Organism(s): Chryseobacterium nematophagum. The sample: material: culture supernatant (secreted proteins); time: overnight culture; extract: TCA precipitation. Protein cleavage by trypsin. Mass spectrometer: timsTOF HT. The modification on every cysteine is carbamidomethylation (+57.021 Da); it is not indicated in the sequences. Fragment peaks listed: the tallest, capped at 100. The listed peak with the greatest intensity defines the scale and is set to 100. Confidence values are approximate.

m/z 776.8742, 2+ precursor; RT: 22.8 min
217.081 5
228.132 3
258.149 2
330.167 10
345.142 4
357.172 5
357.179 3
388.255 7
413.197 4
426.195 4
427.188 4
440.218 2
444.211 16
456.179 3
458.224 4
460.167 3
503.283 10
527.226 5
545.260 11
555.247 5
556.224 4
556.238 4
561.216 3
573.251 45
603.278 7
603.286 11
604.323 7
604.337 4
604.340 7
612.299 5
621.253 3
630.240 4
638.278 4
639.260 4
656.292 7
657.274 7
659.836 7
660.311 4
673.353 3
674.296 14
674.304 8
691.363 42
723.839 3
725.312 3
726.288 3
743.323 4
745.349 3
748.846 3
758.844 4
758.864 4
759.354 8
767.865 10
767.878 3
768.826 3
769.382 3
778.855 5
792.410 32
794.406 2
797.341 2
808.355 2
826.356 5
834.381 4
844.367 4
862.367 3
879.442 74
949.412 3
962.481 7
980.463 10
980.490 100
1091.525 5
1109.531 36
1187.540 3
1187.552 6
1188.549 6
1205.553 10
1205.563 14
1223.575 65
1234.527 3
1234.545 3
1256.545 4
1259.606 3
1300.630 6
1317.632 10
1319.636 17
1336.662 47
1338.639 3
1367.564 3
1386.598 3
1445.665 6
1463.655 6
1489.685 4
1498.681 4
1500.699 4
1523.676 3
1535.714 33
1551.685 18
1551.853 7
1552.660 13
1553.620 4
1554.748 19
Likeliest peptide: SEINETSTSTDIQK - near certain, 99%
PTMs: none; Calculated mass: 1551.7264 Da; Error: +4.8 ppm; Source protein: Dipeptidyl-peptidase (D1632_14850, A0A3M7L9F0); Protein's organism: Chryseobacterium nematophagum; Precursor neutral mass: 1551.734 Da; Residues whose order the peaks leave open: S1-E2, I12-K14
Fragment assignments: y3 = 388.255; y4 = 503.283; y6 = 691.363; y7 = 792.410; y8 = 879.442; y9 = 980.490; y10 = 1109.531; y11 = 1223.575; y12 = 1336.662; b2 = 217.081; b3 = 330.167; b4 = 444.211; b5 = 573.251; b6 = 674.296; b9 = 949.412; y6-H2O = 673.353; y9-H2O = 962.481; y10-H2O = 1091.525; y11-H2O = 1205.563; y11-H2O++ = 603.286; y12-NH3 = 1319.636; b4-H2O = 426.195; b5-H2O = 555.247; b5-NH3 = 556.224; b6-H2O = 656.292; b6-NH3 = 657.274; b7-H2O = 743.323; b8-H2O = 844.367; a5 = 545.260; prec-H2O++ = 767.865; internal NET = 345.142; internal EIN = 357.179; internal INET = 458.224